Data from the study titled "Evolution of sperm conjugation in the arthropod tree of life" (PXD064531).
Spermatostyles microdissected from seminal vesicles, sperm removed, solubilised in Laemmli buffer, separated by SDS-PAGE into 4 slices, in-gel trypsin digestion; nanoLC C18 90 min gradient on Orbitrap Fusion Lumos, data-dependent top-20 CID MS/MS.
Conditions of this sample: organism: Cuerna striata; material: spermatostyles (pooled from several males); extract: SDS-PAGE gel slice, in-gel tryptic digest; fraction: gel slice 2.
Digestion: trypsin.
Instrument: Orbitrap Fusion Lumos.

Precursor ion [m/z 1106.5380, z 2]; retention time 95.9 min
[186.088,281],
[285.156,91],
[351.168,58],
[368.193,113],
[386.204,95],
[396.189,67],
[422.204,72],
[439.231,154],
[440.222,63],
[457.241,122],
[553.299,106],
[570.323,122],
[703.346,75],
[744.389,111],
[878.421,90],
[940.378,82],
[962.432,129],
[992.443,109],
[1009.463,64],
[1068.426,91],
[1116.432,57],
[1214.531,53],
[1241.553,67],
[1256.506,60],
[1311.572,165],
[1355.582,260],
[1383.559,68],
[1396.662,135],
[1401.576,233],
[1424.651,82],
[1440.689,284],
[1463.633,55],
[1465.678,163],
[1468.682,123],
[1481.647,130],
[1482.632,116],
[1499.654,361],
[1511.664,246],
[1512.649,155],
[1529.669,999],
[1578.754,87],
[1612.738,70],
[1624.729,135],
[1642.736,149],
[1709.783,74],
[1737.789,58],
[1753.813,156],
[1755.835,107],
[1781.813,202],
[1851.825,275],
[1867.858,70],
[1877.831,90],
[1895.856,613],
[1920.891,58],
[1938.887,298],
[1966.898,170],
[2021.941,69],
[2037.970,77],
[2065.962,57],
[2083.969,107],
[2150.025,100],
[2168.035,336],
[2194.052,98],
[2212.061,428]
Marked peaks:
ion	m/z
y7	744.389
y13	1529.669
y14 +L	1642.736
y15 +L	1755.835
y15^2	878.421
b2 +AN	186.088
b3 +V	285.156
b4 +T	386.204
b5 +A	457.241
b6 +L	570.323
b11	1241.553
b12 +N	1355.582
b13 +L	1468.682
b16 +PSE	1781.813
b17 +N	1895.856
b18 +A	1966.898
b19 +V	2065.962
y13-H2O	1511.664
y13-NH3	1512.649
y14-H2O	1624.729
b4-H2O	368.193
b5-H2O	439.231
b6-NH3	553.299
b17-H2O	1877.831
a13	1440.689
a16	1753.813
a17	1867.858
a18	1938.887
a19	2037.970
precursor	2212.061
Peptide candidates: {"ANVTALLPMYENLPSENAVK and a potassium ion in place of a proton (+37.956 Da), position not fixed by the fragments": "90%"}
Protein match: Cytosol aminopeptidase domain-containing protein (g.27273, A0A1B6GLC1)